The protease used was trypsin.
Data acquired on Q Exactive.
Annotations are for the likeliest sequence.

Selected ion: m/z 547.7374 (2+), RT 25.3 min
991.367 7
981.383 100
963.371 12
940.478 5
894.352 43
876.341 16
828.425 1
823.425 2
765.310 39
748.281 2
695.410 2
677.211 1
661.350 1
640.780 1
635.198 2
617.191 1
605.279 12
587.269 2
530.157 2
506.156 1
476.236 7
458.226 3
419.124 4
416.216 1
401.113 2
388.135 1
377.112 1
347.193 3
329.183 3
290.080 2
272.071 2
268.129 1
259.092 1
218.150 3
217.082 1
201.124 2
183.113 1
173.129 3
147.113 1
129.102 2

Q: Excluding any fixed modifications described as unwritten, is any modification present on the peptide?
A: Yes. Mods: carbamidomethylation on C4 and deamidation on Q7.

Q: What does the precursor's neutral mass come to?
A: 1093.460 Da = 2 × (m/z − 1.00728).

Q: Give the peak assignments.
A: 147.113 (y1), 218.150 (y2), 347.193 (y3), 476.236 (y4), 605.279 (y5), 765.310 (y6), 894.352 (y7), 981.383 (y8), 201.124 (b2), 748.281 (b6), 129.102 (y1-H2O), 329.183 (y3-H2O), 458.226 (y4-H2O), 587.269 (y5-H2O), 876.341 (y7-H2O), 963.371 (y8-H2O), 183.113 (b2-H2O), 173.129 (a2), 217.082 (internal SE), 259.092 (internal EE), 272.071 (internal EC(cam)-H2O), 290.080 (internal EC(cam)), 377.112 (internal SEC(cam)), 388.135 (internal EEQ(deam)), 401.113 (internal EC(cam)E-H2O), 419.124 (internal EC(cam)E), 506.156 (internal SEC(cam)E)

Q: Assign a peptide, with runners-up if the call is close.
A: LSEC(cam)EEQ(deam)AK
Match probability: 99%

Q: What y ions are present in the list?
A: y1, y2, y3, y4, y5, y6, y7 and y8.

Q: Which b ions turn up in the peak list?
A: b2 and b6.

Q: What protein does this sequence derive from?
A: Staphylococcal nuclease domain-containing protein 1 (SND1, Q7KZF4), residues 149 to 157.